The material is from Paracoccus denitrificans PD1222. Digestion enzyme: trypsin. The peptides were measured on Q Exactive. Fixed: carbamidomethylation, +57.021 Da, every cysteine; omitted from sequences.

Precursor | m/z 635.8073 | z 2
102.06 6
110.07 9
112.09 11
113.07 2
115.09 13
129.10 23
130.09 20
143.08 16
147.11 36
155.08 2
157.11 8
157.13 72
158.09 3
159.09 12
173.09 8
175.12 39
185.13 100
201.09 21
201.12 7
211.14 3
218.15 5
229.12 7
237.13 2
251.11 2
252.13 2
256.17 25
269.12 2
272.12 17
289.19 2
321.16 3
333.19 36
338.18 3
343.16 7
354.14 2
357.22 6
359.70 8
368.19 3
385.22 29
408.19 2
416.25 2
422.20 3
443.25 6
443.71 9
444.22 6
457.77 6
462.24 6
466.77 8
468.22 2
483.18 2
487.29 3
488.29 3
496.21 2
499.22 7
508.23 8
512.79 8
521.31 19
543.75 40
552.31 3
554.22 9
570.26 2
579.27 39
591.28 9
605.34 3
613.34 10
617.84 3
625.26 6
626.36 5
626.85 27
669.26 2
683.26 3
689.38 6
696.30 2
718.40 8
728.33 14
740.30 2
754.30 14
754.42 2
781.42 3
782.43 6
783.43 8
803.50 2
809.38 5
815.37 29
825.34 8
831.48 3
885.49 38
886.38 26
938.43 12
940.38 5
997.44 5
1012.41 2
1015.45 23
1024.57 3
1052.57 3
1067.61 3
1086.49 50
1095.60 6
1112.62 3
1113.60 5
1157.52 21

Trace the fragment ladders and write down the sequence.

In neutral form, the 2+ precursor at m/z 635.8073 has a mass of 1269.600 Da.

y-ion series, C-terminus onward, starting at 19.018 (water plus a proton):
y1 147.11: +128.09 = K
y2 333.19: +186.08 = W
y3 462.24: +129.05 = E
y4 591.28: +129.04 = E
y5 728.33: +137.05 = H
y6 815.37: +87.04 = S
y8 1015.45: +200.08 = possibly A + E (order not shown)
y9 1086.49: +71.04 = A
y10 1157.52: +71.03 = A
The whole peptide (MH+) lies 113.09 above the last y ion, matching L/I

b fragments, read from the N-terminus, starting with one proton (1.007):
b2 185.13: +184.12 = possibly A + L/I (order not shown)
b3 256.17: +71.04 = A
b(n) 809.38: +553.21 = an open gap
b(n) 938.43: +129.05 = E
Beyond the last b ion, up to the whole peptide (MH+, less water): 314.17 = possibly K + W (order not shown)

From these steps alone: LAA[200.08]SHEEWK. L is written for L/I.

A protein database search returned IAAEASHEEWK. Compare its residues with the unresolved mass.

200.08: EA, 200.080 by calculation
The peptide's calculated mass is 1269.599 Da.

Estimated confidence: very high
Explained peaks: 102.06 immonium E | 110.07 immonium H | 115.09 internal AA-CO | 129.10 y1-H2O+ | 130.09 y1-NH3+ | 143.08 internal AA | 147.11 y1+ | 157.13 a2+ | 159.09 immonium W | 173.09 internal AE-CO | 185.13 b2+ | 201.09 internal AE | 256.17 b3+ | 272.12 internal AAE | 333.19 y2+ | 343.16 internal AAEA | 354.14 internal SHE | 408.19 y6++ | 443.71 y7++ | 444.22 y3-H2O+ | 462.24 y3+ | 483.18 internal SHEE | 499.22 y8-H2O++ | 508.23 y8++ | 543.75 y9++ | 570.26 y10-H2O++ | 579.27 y10++ | 591.28 y4+ | 728.33 y5+ | 809.38 b8+ | 815.37 y6+ | 938.43 b9+ | 997.44 y8-H2O+ | 1015.45 y8+ | 1086.49 y9+ | 1157.52 y10+